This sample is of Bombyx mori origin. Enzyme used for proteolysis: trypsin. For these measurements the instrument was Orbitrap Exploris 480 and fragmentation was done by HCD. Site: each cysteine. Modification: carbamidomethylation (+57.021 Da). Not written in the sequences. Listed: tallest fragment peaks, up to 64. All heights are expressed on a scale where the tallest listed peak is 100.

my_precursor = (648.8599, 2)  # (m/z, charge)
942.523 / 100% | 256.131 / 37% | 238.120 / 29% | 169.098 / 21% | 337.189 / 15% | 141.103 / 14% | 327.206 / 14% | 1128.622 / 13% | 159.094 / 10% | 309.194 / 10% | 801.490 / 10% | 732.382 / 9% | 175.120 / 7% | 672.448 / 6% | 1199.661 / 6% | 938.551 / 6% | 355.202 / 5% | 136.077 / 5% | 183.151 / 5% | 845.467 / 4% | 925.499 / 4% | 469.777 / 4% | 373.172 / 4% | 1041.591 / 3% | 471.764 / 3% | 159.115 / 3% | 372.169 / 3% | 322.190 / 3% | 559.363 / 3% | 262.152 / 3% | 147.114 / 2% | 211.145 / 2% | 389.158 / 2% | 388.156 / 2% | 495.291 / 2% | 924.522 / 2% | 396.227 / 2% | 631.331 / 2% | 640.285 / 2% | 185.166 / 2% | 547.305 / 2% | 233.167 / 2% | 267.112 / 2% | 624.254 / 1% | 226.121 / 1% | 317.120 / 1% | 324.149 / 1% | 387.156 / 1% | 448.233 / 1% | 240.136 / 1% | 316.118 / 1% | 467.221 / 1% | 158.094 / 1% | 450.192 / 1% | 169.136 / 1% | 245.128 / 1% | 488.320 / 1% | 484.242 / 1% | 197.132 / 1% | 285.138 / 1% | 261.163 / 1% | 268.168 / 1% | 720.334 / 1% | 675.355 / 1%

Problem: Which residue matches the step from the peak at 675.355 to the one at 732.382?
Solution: The residue matching the gap of 57.027 is glycine (G), residue mass 57.021.

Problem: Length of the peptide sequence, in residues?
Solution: 12 residues long.

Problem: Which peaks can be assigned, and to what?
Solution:
175.120 → y1
262.152 → y2
448.233 → y3
547.305 → y4
675.355 → y5
732.382 → y6
845.467 → y7
942.523 → y8
471.764 → y8^2
1041.591 → y9
1128.622 → y10
1199.661 → y11
169.098 → b2
256.131 → b3
355.202 → b4
158.094 → y1-NH3
245.128 → y2-NH3
925.499 → y8-NH3
238.120 → b3-H2O
337.189 → b4-H2O
141.103 → a2
327.206 → a4
169.136 → VP-CO internal
183.151 → PI-CO internal
197.132 → VP internal
211.145 → PI internal
268.168 → PIG internal
396.227 → PIGQ internal
159.094 → W immonium

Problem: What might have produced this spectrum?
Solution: PASVPIGQVWSR
Reliability: 0.99
Next best: none

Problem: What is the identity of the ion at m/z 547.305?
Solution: The peak at m/z 547.305 is the ion y4, which here means the last 4 residues (VWSR), charge 1+.

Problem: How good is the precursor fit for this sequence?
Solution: Theory gives m/z 648.8566; the error is then +5.1 ppm.

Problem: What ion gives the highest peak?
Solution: The ion at m/z 942.523 is y8, corresponding to the last 8 residues (PIGQVWSR), charge 1+.